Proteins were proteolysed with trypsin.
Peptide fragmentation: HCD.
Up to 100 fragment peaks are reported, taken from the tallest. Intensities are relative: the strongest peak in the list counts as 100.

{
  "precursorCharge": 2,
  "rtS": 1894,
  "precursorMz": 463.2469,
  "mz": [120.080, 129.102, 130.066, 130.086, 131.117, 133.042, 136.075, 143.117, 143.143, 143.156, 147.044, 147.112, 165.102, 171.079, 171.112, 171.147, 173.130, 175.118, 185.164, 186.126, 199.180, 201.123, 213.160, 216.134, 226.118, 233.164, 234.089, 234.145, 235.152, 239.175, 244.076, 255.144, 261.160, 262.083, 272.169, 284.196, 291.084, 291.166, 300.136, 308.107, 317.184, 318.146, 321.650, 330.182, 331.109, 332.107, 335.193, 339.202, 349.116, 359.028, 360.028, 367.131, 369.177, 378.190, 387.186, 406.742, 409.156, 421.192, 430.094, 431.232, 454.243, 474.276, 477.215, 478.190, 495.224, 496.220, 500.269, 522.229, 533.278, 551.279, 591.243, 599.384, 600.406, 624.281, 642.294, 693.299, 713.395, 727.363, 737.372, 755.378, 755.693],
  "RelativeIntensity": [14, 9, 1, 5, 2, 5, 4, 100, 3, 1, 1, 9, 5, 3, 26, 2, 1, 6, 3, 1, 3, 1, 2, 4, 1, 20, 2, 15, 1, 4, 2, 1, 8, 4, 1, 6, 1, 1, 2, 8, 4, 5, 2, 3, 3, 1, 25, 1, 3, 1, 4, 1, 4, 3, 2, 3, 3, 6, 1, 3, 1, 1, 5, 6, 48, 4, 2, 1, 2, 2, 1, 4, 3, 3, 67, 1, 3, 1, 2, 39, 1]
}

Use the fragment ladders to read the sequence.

Charge 2+ and m/z 463.2469 put the neutral mass of the precursor at 924.479 Da.

y series, C-terminal residue first, counted from water plus a proton (19.018):
y1 147.112: +128.094 = K
y2 234.145: +87.033 = S
y3 335.193: +101.048 = T
y4 495.224: +160.031 = C(+57.02)
y5 642.294: +147.070 = F
y6 755.378: +113.084 = L/I
From the last y ion to the whole peptide (MH+): 170.11 = a gap (could be A + V, or G + L/I, in either order)

We read the b series from the N-terminus, starting from a proton (1.007):
b2 171.112: +170.105 = a gap (could be A + V, or G + L/I, in either order)
b3 284.196: +113.084 = L/I

These steps get as far as [gap 170.105]LFC(cam)TSK, leaving the gaps open. Each L may be isoleucine.

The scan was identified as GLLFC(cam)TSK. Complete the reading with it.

170.105 Da is GL, whose residues add up to 170.106.
Whole peptide: calculated 924.474 Da, measured 924.479.

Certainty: 0.99
Peak assignments:
imm F: 120.080
y1-H2O: 129.102
y1-NH3: 130.086
imm C(cam): 133.042
a2: 143.117
y1: 147.112
b2: 171.112
y2-H2O: 216.134
int. LF-CO: 233.164
y2: 234.145
int. LF: 261.160
b3: 284.196
int. FC(cam): 308.107
y3-H2O: 317.184
y5²⁺: 321.650
int. C(cam)TS-H2O: 331.109
y3: 335.193
int. C(cam)TS: 349.116
y6²⁺: 378.190
int. FC(cam)T: 409.156
int. LFC(cam): 421.192
precursor-H2O²⁺: 454.243
y4-H2O: 477.215
y4-NH3: 478.190
y4: 495.224
y5-H2O: 624.281
y5: 642.294
y6-H2O: 737.372
y6: 755.378